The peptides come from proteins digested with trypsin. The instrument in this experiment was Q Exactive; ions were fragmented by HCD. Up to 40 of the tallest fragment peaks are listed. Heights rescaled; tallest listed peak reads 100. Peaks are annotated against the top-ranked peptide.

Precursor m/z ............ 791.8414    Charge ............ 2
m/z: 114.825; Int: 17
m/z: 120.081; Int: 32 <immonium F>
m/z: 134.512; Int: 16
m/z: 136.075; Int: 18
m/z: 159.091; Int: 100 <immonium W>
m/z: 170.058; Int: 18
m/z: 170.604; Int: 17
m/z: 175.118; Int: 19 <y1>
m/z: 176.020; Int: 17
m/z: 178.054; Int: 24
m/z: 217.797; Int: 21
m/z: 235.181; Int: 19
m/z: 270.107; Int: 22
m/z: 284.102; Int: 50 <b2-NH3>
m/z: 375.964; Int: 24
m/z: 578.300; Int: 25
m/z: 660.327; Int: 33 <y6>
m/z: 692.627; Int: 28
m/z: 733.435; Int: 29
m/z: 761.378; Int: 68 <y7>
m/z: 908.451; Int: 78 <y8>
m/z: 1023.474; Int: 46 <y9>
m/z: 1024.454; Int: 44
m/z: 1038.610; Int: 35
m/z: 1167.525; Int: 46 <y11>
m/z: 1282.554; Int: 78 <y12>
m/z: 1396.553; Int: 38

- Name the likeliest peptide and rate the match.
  {"WNDGSDFTAEDVAR": 0.99}

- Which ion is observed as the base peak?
  m/z 159.091 corresponds to immonium W, i.e. the immonium ion of tryptophan.